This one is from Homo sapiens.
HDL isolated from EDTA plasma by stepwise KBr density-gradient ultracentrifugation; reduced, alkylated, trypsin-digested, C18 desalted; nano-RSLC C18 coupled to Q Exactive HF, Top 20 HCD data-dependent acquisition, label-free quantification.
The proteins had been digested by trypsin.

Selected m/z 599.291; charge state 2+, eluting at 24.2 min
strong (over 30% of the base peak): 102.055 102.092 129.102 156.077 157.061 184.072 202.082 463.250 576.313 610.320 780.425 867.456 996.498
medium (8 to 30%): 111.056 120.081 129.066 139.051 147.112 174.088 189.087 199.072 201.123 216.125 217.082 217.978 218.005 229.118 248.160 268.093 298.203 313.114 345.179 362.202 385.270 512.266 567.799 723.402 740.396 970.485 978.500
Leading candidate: (cam)-GSESGIFTNTK
Confidence in the match: 65%
Neutral mass: 1196.567 Da
Annotated peaks: 147.11 (y1) | 248.16 (y2) | 362.20 (y3) | 463.25 (y4) | 610.32 (y5) | 723.40 (y6) | 780.43 (y7) | 867.46 (y8) | 996.50 (y9) | 202.08 (b2) | 129.10 (y1-H2O) | 345.18 (y3-NH3) | 184.07 (b2-H2O) | 313.11 (b3-H2O) | 174.09 (a2) | 189.09 (internal SE-CO) | 199.07 (internal SE-H2O) | 217.08 (internal SE) | 102.06 (immonium E) | 120.08 (immonium F)